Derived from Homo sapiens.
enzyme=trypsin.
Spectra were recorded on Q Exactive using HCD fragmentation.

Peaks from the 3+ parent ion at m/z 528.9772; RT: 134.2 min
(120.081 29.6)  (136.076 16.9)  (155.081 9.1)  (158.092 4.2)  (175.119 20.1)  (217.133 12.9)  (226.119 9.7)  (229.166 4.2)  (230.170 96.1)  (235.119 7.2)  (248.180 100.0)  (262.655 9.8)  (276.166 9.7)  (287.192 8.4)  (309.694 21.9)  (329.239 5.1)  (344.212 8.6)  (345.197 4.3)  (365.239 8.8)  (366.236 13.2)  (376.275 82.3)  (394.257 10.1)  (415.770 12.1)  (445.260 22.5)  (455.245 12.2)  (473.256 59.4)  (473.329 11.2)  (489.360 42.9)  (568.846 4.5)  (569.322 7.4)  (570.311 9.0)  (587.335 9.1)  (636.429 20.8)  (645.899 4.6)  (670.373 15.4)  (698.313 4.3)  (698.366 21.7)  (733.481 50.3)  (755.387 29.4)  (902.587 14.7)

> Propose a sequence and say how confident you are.
[+229.1629]-GGEPQGPPFIK[+229.1629]
Reliability: high, 99%
Not ruled out: none close

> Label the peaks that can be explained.
120.081,F immonium
155.081,internal GP
226.119,internal PQ
230.170,cleaved tag
287.192,b_1+
344.212,b_2+
376.275,y_1+
415.770,y_5++
445.260,a_3+
455.245,b_3-H2O+
473.256,b_3+
489.360,y_2+
570.311,b_4+
636.429,y_3+
670.373,a_5+
698.366,b_5+
733.481,y_4+
755.387,b_6+

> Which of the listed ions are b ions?
b1, b2, b3, b4, b5 and b6.

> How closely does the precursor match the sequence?
Error +1.3 ppm vs. calculated m/z 528.9765.

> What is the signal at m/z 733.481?
The ion observed at m/z 733.481 is y_4+. It represents the last 4 residues (PFIK), charge 1+.

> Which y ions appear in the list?
y1, y2, y3, y4 and y5.